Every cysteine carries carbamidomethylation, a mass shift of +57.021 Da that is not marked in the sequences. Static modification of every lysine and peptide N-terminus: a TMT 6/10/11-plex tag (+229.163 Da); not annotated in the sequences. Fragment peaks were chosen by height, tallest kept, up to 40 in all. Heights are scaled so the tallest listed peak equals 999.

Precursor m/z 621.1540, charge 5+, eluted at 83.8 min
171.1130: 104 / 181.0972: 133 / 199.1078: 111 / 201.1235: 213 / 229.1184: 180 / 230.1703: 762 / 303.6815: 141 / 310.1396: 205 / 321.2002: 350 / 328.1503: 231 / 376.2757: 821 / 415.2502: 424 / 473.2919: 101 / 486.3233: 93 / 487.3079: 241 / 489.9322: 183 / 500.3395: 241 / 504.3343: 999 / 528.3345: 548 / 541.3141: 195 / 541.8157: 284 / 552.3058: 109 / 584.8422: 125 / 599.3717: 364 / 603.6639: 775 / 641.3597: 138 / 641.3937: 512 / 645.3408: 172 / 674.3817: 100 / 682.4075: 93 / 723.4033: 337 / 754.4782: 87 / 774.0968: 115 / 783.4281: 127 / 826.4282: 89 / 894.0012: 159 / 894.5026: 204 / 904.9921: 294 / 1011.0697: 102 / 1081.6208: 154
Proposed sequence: AGGLATTGDKDILDIVPTEIHQK with a sodium ion in place of a proton (+21.982 Da) (unlocalised)
Estimated confidence: 40%
Observed mass: 3100.734 Da
Fragment matches:
internal GL 171.1130
internal PT-H2O 181.0972
internal PT 199.1078
internal DI-CO 201.1235
internal DI 229.1184
intact tag 230.1703
internal PTE-H2O 310.1396
y3^2 321.2002
internal PTE 328.1503
y1 376.2757
b3 415.2502
internal DK 473.2919
y2-H2O 486.3233
y2-NH3 487.3079
a4 500.3395
y2 504.3343
b4 528.3345
y7^2 541.3141
b5 599.3717
y3 641.3937
internal GDKD 645.3408
b6-H2O 682.4075
b11^2 723.4033
y4 754.4782
b14^2 904.9921
b16^2 1011.0697
y7 1081.6208

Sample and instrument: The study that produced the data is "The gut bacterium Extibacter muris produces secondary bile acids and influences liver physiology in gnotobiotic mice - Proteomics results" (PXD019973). Sample organism: Mus musculus. Sample details: material: liver. Digestion enzyme: trypsin. The instrument used was Q Exactive HF.